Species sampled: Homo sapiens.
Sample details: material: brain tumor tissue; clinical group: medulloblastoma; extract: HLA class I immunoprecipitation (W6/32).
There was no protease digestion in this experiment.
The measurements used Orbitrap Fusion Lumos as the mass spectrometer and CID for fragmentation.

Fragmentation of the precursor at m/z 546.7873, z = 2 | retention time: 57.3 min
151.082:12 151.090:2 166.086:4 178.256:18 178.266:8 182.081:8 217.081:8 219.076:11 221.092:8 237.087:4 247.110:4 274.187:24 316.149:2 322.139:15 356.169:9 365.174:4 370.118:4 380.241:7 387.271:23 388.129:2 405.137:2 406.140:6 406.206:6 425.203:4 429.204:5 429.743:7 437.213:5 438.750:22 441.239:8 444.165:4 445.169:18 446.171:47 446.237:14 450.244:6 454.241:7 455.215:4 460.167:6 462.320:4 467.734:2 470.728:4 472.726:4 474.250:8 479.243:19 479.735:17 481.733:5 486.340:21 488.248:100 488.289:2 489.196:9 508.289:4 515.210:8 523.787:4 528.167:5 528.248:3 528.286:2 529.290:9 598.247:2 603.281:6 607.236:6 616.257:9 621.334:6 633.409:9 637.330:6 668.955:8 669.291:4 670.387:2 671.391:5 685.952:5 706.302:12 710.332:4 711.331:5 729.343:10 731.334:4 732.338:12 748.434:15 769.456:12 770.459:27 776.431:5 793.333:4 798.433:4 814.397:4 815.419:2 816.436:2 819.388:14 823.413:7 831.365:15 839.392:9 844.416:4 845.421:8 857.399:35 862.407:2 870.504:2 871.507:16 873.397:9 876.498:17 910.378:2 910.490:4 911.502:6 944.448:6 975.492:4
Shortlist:
1) SEQDFVLRV - very high
Molecular formula: C48H77N13O16; Monoisotopic mass: 1091.5611 Da; Precursor error: -1.0 ppm; Bonds covered: 7 of 8
What each peak is: y2 274.187, y3 387.271, y4 486.340, y5 633.409, y6 748.434, y7 876.498, y7²⁺ 438.750, b2 217.081, b4 460.167, b5 607.236, b6 706.302, b7 819.388, b8 975.492, b8²⁺ 488.248, y7-H2O²⁺ 429.743, b8-H2O²⁺ 479.243, b8-NH3²⁺ 479.735